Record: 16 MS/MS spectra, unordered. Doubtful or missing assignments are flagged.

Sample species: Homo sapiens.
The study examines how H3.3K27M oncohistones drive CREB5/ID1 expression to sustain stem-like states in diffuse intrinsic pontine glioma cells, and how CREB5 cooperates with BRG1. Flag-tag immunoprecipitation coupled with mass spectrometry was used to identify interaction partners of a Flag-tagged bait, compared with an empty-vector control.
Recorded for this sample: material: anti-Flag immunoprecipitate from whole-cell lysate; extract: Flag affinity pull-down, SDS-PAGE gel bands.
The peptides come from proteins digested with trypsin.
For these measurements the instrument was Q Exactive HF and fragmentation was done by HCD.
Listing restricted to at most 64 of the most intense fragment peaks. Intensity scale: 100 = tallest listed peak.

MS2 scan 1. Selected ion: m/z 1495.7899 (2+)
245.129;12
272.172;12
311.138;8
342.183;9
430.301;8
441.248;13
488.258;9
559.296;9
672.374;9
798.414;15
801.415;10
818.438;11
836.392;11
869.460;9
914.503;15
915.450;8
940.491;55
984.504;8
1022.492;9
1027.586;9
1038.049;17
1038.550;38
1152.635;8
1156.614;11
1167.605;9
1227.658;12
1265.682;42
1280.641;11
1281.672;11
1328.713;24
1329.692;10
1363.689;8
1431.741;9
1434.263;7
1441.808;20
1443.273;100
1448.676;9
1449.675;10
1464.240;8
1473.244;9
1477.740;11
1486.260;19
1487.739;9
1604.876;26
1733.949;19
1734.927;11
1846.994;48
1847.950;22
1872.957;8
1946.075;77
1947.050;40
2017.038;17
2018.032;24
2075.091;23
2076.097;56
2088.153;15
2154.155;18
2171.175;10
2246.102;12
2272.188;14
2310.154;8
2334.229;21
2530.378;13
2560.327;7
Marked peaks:
| m/z | ion |
|---|---|
| 488.258 | y5 |
| 559.296 | y6 +A |
| 672.374 | y7 +L |
| 801.415 | y8 +E |
| 914.503 | y9 +L |
| 1027.586 | y10 +I |
| 1156.614 | y11 +E |
| 1227.658 | y12 +A |
| 1328.713 | y13 +T |
| 1441.808 | y14 +L |
| 1604.876 | y15 +Y |
| 1846.994 | y17 +LE |
| 1946.075 | y18 +V |
| 2088.153 | y20 +AA |
| 342.183 | b4 |
| 2560.327 | b25 |
Interpretation: [+57.0215]-VGAGAPVYMAAVLEYLTAEILELAGNAAR - very low, 25% or VGAGAPVYM[+57.0215]AAVLEYLTAEILELAGNAAR - very low, 25%

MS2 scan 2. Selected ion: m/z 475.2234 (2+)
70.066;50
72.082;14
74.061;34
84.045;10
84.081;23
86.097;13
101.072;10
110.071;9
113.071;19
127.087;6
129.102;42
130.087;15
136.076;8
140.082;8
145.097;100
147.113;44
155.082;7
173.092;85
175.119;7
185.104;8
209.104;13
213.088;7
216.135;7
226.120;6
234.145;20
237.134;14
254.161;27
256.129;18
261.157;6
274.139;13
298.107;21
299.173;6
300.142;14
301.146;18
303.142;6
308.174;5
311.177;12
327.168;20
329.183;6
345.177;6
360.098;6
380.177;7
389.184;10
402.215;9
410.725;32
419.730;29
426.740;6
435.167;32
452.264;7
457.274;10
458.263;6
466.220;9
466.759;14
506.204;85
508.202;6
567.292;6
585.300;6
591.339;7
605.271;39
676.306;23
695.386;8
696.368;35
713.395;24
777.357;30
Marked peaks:
| m/z | ion |
|---|---|
| 147.113 | y1 +K |
| 298.107 | y2 +C[+47.9847] |
| 435.167 | y3 +H |
| 506.204 | y4 +A |
| 605.271 | y5 +V |
| 303.142 | y5^2 |
| 676.306 | y6 +A |
| 777.357 | y7 +T |
| 389.184 | y7^2 |
| 173.092 | b2 +TA |
| 274.139 | b3 +T |
| 345.177 | b4 +A |
| 129.102 | y1-H2O |
| 130.087 | y1-NH3 |
| 380.177 | y7-H2O^2 |
| 155.082 | b2-H2O |
| 256.129 | b3-H2O |
| 327.168 | b4-H2O |
| 74.061 | a1 |
| 145.097 | a2 |
| 466.220 | p-H2O^2 |
| 209.104 | internal AH |
| 308.174 | internal VAH |
| 360.098 | internal AHC[+47.9847] |
| 72.082 | immonium V |
| 84.081 | immonium K-NH3 |
| 110.071 | immonium H |
Interpretation: TATAVAHC[+47.9847]K - fairly high, 90%
Molecular formula: C37H64N12O15S
Taxon: Homo sapiens
Residues the ladder does not order: T1-A2

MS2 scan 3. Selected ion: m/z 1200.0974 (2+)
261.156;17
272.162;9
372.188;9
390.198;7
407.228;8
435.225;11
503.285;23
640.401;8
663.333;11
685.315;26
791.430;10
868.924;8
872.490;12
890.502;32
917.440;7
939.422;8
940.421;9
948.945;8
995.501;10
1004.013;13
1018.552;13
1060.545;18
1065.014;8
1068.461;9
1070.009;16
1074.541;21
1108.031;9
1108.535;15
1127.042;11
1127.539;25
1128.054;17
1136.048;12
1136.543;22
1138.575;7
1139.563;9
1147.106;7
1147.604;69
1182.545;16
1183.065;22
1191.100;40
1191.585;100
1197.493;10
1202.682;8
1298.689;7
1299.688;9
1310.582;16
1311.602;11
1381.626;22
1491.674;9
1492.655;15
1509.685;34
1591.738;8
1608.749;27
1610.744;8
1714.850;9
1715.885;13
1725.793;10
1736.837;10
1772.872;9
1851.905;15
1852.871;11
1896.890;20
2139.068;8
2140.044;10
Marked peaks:
| m/z | ion |
|---|---|
| 261.156 | y2 +NK |
| 390.198 | y3 +E |
| 503.285 | y4 +L |
| 917.440 | y8 |
| 1068.461 | y9 +E[+21.9819] |
| 1197.493 | y10 +E |
| 1310.582 | y11 +L |
| 1381.626 | y12 +A |
| 1509.685 | y13 +Q |
| 1608.749 | y14 +V |
| 1736.837 | y15 +K |
| 868.924 | y15^2 |
| 1851.905 | y16 +D |
| 1108.031 | y19^2 +SYL |
| 272.162 | b3 +LAS |
| 435.225 | b4 +Y |
| 663.333 | b6 +LD |
| 791.430 | b7 +K |
| 890.502 | b8 +V |
| 1018.552 | b9 +Q |
| 1202.682 | b11 +AL |
| 1896.890 | b17 |
| 948.945 | b17^2 |
| 1070.009 | b19^2 +LE |
| 1127.042 | b20^2 +N |
| 372.188 | y3-H2O |
| 1491.674 | y13-H2O |
| 1492.655 | y13-NH3 |
| 1591.738 | y14-NH3 |
| 872.490 | b8-H2O |
| 940.421 | b17-NH3^2 |
| 407.228 | a4 |
| 1191.100 | p-H2O^2 |
| 1191.585 | p-NH3^2 |
| 1108.535 | y19^2 isotope |
| 1127.539 | b20^2 isotope |
Interpretation: LASYLDKVQALEEANNDLENK, carrying a sodium ion in place of a proton (+21.982 Da) at an undetermined site - fairly high, 90%
Taxon: Homo sapiens

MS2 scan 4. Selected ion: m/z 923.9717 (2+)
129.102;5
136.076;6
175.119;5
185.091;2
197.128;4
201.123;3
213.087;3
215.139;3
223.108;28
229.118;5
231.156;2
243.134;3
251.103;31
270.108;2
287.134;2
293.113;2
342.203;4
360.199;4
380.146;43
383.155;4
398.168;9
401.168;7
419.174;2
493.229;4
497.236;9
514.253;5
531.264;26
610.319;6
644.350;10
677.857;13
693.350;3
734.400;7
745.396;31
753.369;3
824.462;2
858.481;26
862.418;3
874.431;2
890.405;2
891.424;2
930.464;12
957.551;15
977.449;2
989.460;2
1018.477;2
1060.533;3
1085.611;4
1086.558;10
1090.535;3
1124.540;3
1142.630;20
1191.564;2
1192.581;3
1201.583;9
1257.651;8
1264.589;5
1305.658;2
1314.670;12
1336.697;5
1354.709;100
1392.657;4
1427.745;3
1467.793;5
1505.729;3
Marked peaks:
| m/z | ion |
|---|---|
| 175.119 | y1 +R |
| 862.418 | y7 |
| 977.449 | y8 +D |
| 1090.535 | y9 +L |
| 1264.589 | y10 +C[+71.0371] |
| 1392.657 | y11 +Q |
| 1505.729 | y12 +L |
| 753.369 | y12^2 |
| 229.118 | b2 +DL |
| 342.203 | b3 +I |
| 201.123 | a2 |
Interpretation: DLILQC[+71.0371]LDDKDESIR - low, 40%

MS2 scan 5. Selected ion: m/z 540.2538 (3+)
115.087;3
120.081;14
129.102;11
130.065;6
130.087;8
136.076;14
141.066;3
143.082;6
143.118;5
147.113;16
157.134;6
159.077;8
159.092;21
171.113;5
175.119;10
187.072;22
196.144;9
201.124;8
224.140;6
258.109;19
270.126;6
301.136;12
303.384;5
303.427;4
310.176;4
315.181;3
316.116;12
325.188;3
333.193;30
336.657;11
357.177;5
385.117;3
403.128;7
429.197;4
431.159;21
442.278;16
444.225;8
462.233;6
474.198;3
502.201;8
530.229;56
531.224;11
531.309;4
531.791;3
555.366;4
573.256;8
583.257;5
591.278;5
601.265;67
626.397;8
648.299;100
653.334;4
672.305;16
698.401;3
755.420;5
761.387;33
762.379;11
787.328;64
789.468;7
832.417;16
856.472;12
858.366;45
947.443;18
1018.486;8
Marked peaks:
| m/z | ion |
|---|---|
| 147.113 | y1 +K |
| 333.193 | y2 +W |
| 462.233 | y3 +E |
| 591.278 | y4 +E |
| 648.299 | y5 +G |
| 761.387 | y6 +L |
| 832.417 | y7 +A |
| 947.443 | y8 +D |
| 1018.486 | y9 +A |
| 431.159 | b4 |
| 530.229 | b5 +V |
| 601.265 | b6 +A |
| 672.305 | b7 +A |
| 787.328 | b8 +D |
| 858.366 | b9 +A |
| 129.102 | y1-H2O |
| 130.087 | y1-NH3 |
| 315.181 | y2-H2O |
| 444.225 | y3-H2O |
| 583.257 | b6-H2O |
| 115.087 | internal AA-CO |
| 143.082 | internal AA |
| 143.118 | internal VA-CO |
| 159.077 | internal AD-CO |
| 171.113 | internal VA |
| 187.072 | internal AD |
| 258.109 | internal AAD |
| 316.116 | internal GEE |
| 357.177 | internal VAAD |
| 429.197 | internal LGEE |
| 159.092 | immonium W |
Interpretation: M[+15.9949]AT[-18.0106]EVAADALGEEWK - low, 55% or M[+15.9949]ATE[-18.0106]VAADALGEEWK - very low, 30%
Taxon: Homo sapiens

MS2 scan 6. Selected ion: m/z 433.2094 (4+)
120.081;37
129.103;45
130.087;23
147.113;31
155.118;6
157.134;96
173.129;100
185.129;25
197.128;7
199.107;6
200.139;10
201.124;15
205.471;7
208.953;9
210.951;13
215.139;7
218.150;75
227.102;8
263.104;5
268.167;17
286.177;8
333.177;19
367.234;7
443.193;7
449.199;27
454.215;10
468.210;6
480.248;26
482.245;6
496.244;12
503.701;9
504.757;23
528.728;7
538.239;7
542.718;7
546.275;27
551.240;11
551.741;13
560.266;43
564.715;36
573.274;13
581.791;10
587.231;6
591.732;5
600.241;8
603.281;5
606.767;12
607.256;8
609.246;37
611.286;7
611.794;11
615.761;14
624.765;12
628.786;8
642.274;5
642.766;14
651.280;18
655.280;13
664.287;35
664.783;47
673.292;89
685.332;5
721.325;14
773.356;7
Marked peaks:
| m/z | ion |
|---|---|
| 147.113 | y1 +K |
| 218.150 | y2 +A |
| 333.177 | y3 +D |
| 480.248 | y4 +F |
| 611.286 | y5 +M |
| 624.765 | y10^2 |
| 673.292 | y11^2 +P |
| 773.356 | y13^2 +TV |
| 185.129 | b2 +AL |
| 286.177 | b3 +T |
| 129.103 | y1-H2O |
| 130.087 | y1-NH3 |
| 200.139 | y2-H2O |
| 201.124 | y2-NH3 |
| 615.761 | y10-H2O^2 |
| 664.287 | y11-H2O^2 |
| 664.783 | y11-NH3^2 |
| 268.167 | b3-H2O |
| 367.234 | b4-H2O |
| 157.134 | a2 |
| 197.128 | internal VP |
| 215.139 | internal LT |
| 263.104 | internal FD |
| 120.081 | immonium F |
Interpretation: ALTVPELTQQMFDAK, carrying a calcium ion in place of two protons (+37.947 Da) at an undetermined site - fairly high, 90%

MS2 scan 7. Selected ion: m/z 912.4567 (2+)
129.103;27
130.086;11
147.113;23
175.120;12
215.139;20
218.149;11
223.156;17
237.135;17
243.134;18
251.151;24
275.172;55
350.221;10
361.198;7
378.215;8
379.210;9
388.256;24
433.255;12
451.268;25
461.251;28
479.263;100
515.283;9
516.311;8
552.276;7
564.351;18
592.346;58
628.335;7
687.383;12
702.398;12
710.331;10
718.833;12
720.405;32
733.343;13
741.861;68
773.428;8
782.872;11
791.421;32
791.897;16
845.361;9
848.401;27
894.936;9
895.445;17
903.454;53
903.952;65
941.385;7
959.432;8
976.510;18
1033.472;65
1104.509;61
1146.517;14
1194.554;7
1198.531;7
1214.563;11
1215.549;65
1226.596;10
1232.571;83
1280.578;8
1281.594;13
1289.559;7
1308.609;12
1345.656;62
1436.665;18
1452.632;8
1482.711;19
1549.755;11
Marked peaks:
| m/z | ion |
|---|---|
| 147.113 | y1 +K |
| 218.149 | y2 +A |
| 275.172 | y3 +G |
| 388.256 | y4 +I |
| 516.311 | y5 +Q |
| 848.401 | y8 +C[+57.0215]GN[+0.9840] |
| 1033.472 | y10 +GQ |
| 1104.509 | y11 +A |
| 1232.571 | y12 +Q |
| 1345.656 | y13 +I |
| 1482.711 | y14 +H |
| 741.861 | y14^2 |
| 243.134 | b2 +EI |
| 479.263 | b4 +VH |
| 592.346 | b5 +I |
| 720.405 | b6 +Q |
| 1308.609 | b12 |
| 1436.665 | b13 +Q |
| 718.833 | b13^2 |
| 1549.755 | b14 +I |
| 129.103 | y1-H2O |
| 130.086 | y1-NH3 |
| 959.432 | y9-NH3 |
| 1215.549 | y12-NH3 |
| 733.343 | y14-NH3^2 |
| 782.872 | y15-NH3^2 |
| 461.251 | b4-H2O |
| 702.398 | b6-H2O |
| 773.428 | b7-H2O |
| 215.139 | a2 |
| 451.268 | a4 |
| 564.351 | a5 |
| 903.454 | p-H2O^2 |
| 903.952 | p-NH3^2 |
| 223.156 | internal HI-CO |
| 237.135 | internal VH |
| 251.151 | internal HI |
| 350.221 | internal IVH |
| 379.210 | internal HIQ |
Interpretation: EIVHIQAGQC[+57.0215]GN[+0.9840]QIGAK - fairly high, 90%
Molecular formula: C76H126N24O26S
Residues the ladder does not order: E1-I2, G8-Q9, C10-N12

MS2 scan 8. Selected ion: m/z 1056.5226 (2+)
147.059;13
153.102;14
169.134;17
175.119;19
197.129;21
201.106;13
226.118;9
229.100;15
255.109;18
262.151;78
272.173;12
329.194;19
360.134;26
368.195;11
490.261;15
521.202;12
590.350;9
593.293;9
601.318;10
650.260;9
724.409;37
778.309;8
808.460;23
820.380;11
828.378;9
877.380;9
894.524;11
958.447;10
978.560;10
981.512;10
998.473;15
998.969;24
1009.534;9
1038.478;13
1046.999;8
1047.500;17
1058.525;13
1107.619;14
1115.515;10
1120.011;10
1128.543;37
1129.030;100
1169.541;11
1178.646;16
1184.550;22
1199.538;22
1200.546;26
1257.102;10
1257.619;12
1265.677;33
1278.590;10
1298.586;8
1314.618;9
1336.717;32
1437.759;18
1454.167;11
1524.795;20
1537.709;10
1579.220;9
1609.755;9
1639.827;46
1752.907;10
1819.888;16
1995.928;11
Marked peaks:
| m/z | ion |
|---|---|
| 590.350 | y5 |
| 808.460 | y7 +FA |
| 978.560 | y9 +AV |
| 1178.646 | y11 +AE |
| 1265.677 | y12 +S |
| 1336.717 | y13 +A |
| 1437.759 | y14 +T |
| 1524.795 | y15 +S |
| 1639.827 | y16 +D |
| 1752.907 | y17 +I |
| 360.134 | b3 +ANC[+71.0371] |
Interpretation: ANC[+71.0371]IDSTASAEAVFASEVKK - medium, 70%

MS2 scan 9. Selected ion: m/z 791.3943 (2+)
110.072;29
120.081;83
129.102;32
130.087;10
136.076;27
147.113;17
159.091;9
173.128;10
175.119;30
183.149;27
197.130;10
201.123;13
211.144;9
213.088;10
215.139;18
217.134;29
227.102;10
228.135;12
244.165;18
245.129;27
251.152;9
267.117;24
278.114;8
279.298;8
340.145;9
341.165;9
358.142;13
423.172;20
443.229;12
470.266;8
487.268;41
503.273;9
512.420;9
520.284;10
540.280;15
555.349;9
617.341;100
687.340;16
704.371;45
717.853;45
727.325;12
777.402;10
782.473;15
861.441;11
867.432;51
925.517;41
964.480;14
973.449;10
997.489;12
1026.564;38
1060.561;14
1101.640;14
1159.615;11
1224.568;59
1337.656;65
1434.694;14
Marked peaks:
| m/z | ion |
|---|---|
| 175.119 | y1 +R |
| 520.284 | y4 +PTF |
| 617.341 | y5 +P |
| 704.371 | y6 +S |
| 867.432 | y7 +Y |
| 964.480 | y8 +P |
| 1224.568 | y10 +D[-18.0106]Y |
| 1337.656 | y11 +I |
| 1434.694 | y12 +P |
| 717.853 | y12^2 |
| 245.129 | b2 +FP |
| 687.340 | y6-NH3 |
| 217.134 | a2 |
| 183.149 | internal PI-CO |
| 211.144 | internal PI |
| 358.142 | internal D[-18.0106]YP |
| 443.229 | internal PPTF |
| 120.081 | immonium F |
| 136.076 | immonium Y |
Interpretation: FPID[-18.0106]YPYSPPTFR - fairly high, 90%
Molecular formula: C79H104N16O19
Taxon: Homo sapiens
Residues the ladder does not order: D4-Y5, P10-F12

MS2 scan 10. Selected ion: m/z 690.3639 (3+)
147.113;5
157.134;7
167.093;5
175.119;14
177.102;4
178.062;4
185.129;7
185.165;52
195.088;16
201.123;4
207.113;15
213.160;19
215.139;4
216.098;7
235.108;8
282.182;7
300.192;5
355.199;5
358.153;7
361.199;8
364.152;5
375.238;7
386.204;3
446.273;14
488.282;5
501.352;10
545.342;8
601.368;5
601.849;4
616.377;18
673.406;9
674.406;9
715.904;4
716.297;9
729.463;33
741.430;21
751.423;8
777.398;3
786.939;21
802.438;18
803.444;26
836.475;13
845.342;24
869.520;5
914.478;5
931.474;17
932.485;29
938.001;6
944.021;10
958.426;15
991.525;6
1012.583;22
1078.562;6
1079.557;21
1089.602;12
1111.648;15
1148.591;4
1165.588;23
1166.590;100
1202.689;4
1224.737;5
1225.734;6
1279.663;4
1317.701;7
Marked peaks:
| m/z | ion |
|---|---|
| 147.113 | y1 +K |
| 501.352 | y4 +VVR |
| 616.377 | y5 +D |
| 729.463 | y6 +L |
| 1012.583 | y9 +D[-18.0106]SV |
| 1111.648 | y10 +V |
| 1224.737 | y11 +L |
| 741.430 | y14^2 +GAE |
| 938.001 | y17^2 +YTE |
| 195.088 | b2 +GH |
| 358.153 | b3 +Y |
| 716.297 | b7 |
| 845.342 | b8 +E |
| 958.426 | b9 +L |
| 167.093 | a2 |
| 282.182 | internal SVL-H2O |
| 300.192 | internal SVL |
| 1225.734 | y11 isotope |
Interpretation: GHYTEGAELVD[-18.0106]SVLDVVRK - low, 60% or GHYTEGAELVDS[-18.0106]VLDVVRK - very low, 30%

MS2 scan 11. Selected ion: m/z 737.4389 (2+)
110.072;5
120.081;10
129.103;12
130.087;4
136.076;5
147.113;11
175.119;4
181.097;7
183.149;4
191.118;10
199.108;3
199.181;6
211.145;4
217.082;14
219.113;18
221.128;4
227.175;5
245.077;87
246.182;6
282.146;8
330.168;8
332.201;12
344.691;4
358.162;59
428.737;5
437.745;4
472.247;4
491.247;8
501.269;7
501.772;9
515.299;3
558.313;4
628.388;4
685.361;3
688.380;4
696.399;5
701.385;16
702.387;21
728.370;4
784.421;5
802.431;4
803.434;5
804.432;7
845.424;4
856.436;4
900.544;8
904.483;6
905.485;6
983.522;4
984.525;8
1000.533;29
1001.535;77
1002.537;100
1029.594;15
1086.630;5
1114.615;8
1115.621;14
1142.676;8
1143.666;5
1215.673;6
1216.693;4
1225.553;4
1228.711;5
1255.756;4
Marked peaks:
| m/z | ion |
|---|---|
| 147.113 | y1 +K |
| 246.182 | y2 +V |
| 900.544 | y7 |
| 1029.594 | y8 +E |
| 515.299 | y8^2 |
| 1142.676 | y9 +I |
| 1255.756 | y10 +L |
| 628.388 | y10^2 |
| 219.113 | b2 +AF |
| 332.201 | b3 +L |
| 1228.711 | b10 |
| 129.103 | y1-H2O |
| 130.087 | y1-NH3 |
| 685.361 | b6-H2O |
| 191.118 | a2 |
| 120.081 | immonium F |
Interpretation: AFLIEEQK[+57.0215]IVVK - very low, 35% or AFLIEE[+57.0215]QKIVVK - very low, 35%

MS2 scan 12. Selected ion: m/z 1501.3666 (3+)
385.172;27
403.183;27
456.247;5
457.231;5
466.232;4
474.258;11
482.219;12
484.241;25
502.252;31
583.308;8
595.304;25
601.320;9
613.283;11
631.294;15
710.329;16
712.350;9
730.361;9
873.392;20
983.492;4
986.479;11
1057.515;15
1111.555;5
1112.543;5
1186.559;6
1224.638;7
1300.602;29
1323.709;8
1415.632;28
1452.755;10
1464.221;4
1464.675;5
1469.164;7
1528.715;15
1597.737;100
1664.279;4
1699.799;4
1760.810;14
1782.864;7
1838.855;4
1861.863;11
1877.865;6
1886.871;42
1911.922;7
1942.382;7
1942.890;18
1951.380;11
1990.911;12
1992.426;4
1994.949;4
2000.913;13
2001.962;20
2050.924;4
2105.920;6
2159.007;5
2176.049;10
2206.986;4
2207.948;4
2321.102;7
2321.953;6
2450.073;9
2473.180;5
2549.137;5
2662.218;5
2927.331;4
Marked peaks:
| m/z | ion |
|---|---|
| 482.219 | y3 +C[+57.0215]FR |
| 595.304 | y4 +I |
| 710.329 | y5 +D |
| 873.392 | y6 +Y |
| 986.479 | y7 +L |
| 1057.515 | y8 +A |
| 1186.559 | y9 +E |
| 1300.602 | y10 +N |
| 1415.632 | y11 +D |
| 1528.715 | y12 +I |
| 1597.737 | y13 +S[-18.0106] |
| 1760.810 | y14 +Y |
| 1861.863 | y15 +T |
| 1990.911 | y16 +E |
| 2105.920 | y17 +D |
| 2206.986 | y18 +T |
| 2450.073 | y20 +EN |
| 2549.137 | y21 +V |
| 2662.218 | y22 +L |
| 2927.331 | y24 +HQ |
| 1664.279 | y28^2 |
| 1699.799 | y29^2 +A |
| 1886.871 | y32^2 +PYN |
| 1951.380 | y33^2 +E |
| 2000.913 | y34^2 +V |
| 403.183 | b4 |
| 502.252 | b5 +V |
| 601.320 | b6 +V |
| 730.361 | b7 +E |
| 1877.865 | y32-H2O^2 |
| 1942.382 | y33-H2O^2 |
| 1942.890 | y33-NH3^2 |
| 1992.426 | y34-NH3^2 |
| 385.172 | b4-H2O |
| 484.241 | b5-H2O |
| 583.308 | b6-H2O |
| 712.350 | b7-H2O |
| 2001.962 | b36-H2O^2 |
| 474.258 | a5 |
| 456.247 | internal LVEN |
Interpretation: VSDTVVEPYNATLSVHQLVENTDETYS[-18.0106]IDNEALYDIC[+57.0215]FR - fairly high, 90%
Molecular formula: C197H297N49O70S
Taxon: Homo sapiens
Residues the ladder does not order: V1-T4, P8-N10, T12-V15, H16-Q17, E20-N21, C37-R39

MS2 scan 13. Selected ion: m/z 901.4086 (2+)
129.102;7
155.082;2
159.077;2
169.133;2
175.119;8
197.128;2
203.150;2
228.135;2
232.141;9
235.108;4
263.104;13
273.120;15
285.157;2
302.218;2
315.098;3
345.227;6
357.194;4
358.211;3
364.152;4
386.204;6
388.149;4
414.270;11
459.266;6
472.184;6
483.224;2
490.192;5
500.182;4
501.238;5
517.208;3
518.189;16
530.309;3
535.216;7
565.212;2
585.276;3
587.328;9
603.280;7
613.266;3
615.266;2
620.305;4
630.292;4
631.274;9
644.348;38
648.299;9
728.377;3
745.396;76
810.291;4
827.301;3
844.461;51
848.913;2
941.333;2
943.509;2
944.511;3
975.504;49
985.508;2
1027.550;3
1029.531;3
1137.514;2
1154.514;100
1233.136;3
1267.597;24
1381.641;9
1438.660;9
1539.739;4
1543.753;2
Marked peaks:
| m/z | ion |
|---|---|
| 175.119 | y1 +R |
| 232.141 | y2 +G |
| 345.227 | y3 +L |
| 459.266 | y4 +N |
| 530.309 | y5 +A |
| 587.328 | y6 +G |
| 644.348 | y7 +G |
| 1154.514 | y11 |
| 1267.597 | y12 +L |
| 1381.641 | y13 +N |
| 1438.660 | y14 +G |
| 1539.739 | y15 +T |
| 263.104 | b2 +FD |
| 364.152 | b3 +T |
| 535.216 | b5 +GN |
| 648.299 | b6 +L |
| 1137.514 | y11-NH3 |
| 517.208 | b5-H2O |
| 518.189 | b5-NH3 |
| 630.292 | b6-H2O |
| 631.274 | b6-NH3 |
| 235.108 | a2 |
| 620.305 | a6 |
| 159.077 | internal TG |
| 228.135 | internal NL |
| 273.120 | internal TGN |
| 285.157 | internal GNL |
| 386.204 | internal TGNL |
| 388.149 | internal DTGN |
Interpretation: FDTGNLC[+47.9847]M[+15.9949]VIGGANLGR - fairly high, 85%
Molecular formula: C73H120N22O27S2
Taxon: Homo sapiens
Residues the ladder does not order: F1-D2, C7-I10

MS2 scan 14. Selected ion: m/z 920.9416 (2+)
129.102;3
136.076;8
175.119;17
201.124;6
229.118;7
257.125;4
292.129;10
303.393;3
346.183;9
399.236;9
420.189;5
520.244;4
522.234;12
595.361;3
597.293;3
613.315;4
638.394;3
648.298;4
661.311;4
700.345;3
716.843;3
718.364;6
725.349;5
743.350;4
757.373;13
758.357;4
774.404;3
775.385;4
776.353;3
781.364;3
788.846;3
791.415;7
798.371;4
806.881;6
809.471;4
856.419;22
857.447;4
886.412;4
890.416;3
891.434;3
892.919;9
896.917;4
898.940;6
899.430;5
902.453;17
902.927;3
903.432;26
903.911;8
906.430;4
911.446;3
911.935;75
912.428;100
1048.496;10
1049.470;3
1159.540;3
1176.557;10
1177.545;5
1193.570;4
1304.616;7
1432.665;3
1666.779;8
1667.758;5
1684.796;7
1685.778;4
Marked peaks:
| m/z | ion |
|---|---|
| 175.119 | y1 +R |
| 346.183 | y3 +GN |
| 774.404 | y8 |
| 1193.570 | y11 +QQY |
| 597.293 | y11^2 |
| 661.311 | y12^2 +Q |
| 725.349 | y13^2 +Q |
| 806.881 | y14^2 +Y |
| 856.419 | y15^2 +V |
| 229.118 | b2 +EV |
| 520.244 | b4 +YQ |
| 648.298 | b5 +Q |
| 776.353 | b6 +Q |
| 1666.779 | b15 |
| 613.315 | y6-NH3 |
| 700.345 | y7-NH3 |
| 757.373 | y8-NH3 |
| 1048.496 | y10-NH3 |
| 1176.557 | y11-NH3 |
| 1304.616 | y12-NH3 |
| 1432.665 | y13-NH3 |
| 716.843 | y13-NH3^2 |
| 798.371 | y14-NH3^2 |
| 758.357 | b6-H2O |
| 886.412 | b7-H2O |
| 1049.470 | b8-H2O |
| 201.124 | a2 |
| 911.935 | p-H2O^2 |
| 912.428 | p-NH3^2 |
| 257.125 | internal QQ |
| 292.129 | internal YQ |
| 420.189 | internal YQQ |
| 136.076 | immonium Y |
Interpretation: EVYQQQQYGSGGR[+14.0157]GNR - fairly high, 85%
Molecular formula: C76H117N27O27
Taxon: Homo sapiens
Residues the ladder does not order: Q7-Y8, G9-R13, G14-N15

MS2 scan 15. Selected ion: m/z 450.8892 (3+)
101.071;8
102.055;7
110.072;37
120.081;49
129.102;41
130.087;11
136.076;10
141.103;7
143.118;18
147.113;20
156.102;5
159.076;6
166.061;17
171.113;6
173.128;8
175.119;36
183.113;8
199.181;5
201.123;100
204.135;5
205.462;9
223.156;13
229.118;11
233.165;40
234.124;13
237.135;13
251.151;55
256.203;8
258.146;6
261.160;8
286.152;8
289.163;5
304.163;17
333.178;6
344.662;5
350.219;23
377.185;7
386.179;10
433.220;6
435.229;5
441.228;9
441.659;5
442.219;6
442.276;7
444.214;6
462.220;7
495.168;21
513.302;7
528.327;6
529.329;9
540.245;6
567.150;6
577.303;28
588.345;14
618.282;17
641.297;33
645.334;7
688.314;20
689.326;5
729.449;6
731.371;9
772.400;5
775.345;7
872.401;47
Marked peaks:
| m/z | ion |
|---|---|
| 147.113 | y1 +K |
| 462.220 | y3 +E[+57.0215]E |
| 688.314 | y5 +PE |
| 344.662 | y5^2 |
| 775.345 | y6 +S |
| 872.401 | y7 +P |
| 229.118 | b2 +DL |
| 129.102 | y1-H2O |
| 130.087 | y1-NH3 |
| 258.146 | y2-H2O |
| 444.214 | y3-H2O |
| 645.334 | b6-H2O |
| 201.123 | a2 |
| 102.055 | immonium E |
| 110.072 | immonium H |
Interpretation: DLLHPSPEE[+57.0215]EK - very low, 35% or DLLHPSPEEE[+57.0215]K - very low, 35%

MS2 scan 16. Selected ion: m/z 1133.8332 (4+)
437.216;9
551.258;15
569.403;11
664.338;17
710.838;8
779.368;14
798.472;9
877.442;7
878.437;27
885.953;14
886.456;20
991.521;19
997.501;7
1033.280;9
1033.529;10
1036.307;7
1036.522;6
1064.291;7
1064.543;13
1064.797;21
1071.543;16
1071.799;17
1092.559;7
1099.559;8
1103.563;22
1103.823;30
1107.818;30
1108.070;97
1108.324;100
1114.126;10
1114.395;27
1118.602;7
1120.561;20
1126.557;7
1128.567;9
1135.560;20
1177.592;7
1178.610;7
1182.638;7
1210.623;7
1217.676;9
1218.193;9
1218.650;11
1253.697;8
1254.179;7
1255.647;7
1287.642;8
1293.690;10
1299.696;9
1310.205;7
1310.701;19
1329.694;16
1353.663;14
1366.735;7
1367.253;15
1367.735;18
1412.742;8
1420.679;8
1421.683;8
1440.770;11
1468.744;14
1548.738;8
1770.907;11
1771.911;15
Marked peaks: -
Interpretation: unknown